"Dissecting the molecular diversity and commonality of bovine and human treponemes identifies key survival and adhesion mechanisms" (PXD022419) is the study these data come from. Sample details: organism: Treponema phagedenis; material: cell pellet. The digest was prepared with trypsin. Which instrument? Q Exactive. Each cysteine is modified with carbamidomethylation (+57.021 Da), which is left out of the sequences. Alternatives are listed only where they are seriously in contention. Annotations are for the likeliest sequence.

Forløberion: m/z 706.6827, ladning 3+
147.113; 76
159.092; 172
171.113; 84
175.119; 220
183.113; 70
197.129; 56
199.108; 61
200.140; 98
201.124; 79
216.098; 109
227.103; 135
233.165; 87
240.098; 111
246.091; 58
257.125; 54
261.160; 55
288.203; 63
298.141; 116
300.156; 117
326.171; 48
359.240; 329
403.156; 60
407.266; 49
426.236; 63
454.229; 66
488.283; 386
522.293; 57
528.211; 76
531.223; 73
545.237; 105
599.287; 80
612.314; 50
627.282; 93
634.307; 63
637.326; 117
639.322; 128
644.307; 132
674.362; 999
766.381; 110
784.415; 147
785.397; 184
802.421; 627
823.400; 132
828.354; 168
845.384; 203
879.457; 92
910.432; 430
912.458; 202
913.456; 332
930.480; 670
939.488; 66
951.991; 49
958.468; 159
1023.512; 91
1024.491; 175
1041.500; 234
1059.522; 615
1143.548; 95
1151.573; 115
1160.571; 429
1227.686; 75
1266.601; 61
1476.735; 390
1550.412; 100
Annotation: immonium W (159.092), b2 (171.113), y1 (175.119), internal-MN (246.091), internal-QQ (257.125), y2 (288.203), b3 (300.156), y3 (359.240), y4 (488.283), b5-NH3 (528.211), b5 (545.237), b6-NH3 (627.282), y10^2 (637.326), b6 (644.307), y5 (674.362), y6-H2O (784.415), y6-NH3 (785.397), y6 (802.421), b8-NH3 (828.354), b8 (845.384), y7-NH3 (913.456), y7 (930.480), b9 (958.468), b10-H2O (1041.500), b10 (1059.522), y9-NH3 (1143.548), y9 (1160.571)
Peptide matches:
- IGEMNVSNLTEQQWEALR - secure
Molecular formula: C90H144N26O31S; Precursor mass error: +2.4 ppm; Matched intensity: 64%; Order not fixed by the main ion series: I1-G2, M4-N5, S7-N8
Looks chimeric with: TNPEAKPIDQISWDDFIK, 3+, precursor 706.36. Ions: y1 (147.113), b2 (216.098), y3 (407.266), y4 (522.293), y6 (823.400), y7 (910.432), y8 (1023.512), y9 (1151.573), y10 (1266.601), y12 (1476.735)